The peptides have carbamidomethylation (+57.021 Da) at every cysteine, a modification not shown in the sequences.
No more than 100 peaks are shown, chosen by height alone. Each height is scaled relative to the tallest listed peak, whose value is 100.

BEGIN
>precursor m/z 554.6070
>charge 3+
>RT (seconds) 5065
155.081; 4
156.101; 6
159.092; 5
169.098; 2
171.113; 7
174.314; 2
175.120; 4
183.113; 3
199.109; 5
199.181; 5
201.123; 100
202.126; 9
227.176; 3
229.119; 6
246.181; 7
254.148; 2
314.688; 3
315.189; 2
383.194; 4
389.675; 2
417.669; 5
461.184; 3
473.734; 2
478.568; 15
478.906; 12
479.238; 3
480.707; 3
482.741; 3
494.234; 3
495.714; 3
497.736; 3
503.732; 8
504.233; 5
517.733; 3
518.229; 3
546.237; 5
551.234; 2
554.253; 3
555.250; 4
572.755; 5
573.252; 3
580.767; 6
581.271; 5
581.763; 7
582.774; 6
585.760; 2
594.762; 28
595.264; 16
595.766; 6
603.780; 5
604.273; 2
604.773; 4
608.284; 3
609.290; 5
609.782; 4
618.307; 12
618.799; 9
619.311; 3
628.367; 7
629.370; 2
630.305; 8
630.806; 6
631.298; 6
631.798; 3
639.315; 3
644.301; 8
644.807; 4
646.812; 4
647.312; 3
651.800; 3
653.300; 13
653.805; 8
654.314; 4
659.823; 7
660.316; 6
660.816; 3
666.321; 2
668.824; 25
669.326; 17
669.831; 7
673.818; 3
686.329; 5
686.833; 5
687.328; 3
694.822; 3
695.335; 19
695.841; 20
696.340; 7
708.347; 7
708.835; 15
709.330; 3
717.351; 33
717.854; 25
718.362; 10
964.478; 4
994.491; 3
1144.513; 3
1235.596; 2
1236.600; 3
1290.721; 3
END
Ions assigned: none made
First choice: unknown

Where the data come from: Material from Cupriavidus metallidurans CH34 was analysed. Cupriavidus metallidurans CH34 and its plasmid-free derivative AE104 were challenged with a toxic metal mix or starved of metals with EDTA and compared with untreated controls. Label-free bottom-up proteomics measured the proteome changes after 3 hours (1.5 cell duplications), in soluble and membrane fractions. Conditions of this sample: medium: Tris-buffered mineral salt medium with sodium gluconate. The digesting enzyme was trypsin. Which instrument and fragmentation? Orbitrap Exploris 480 and HCD.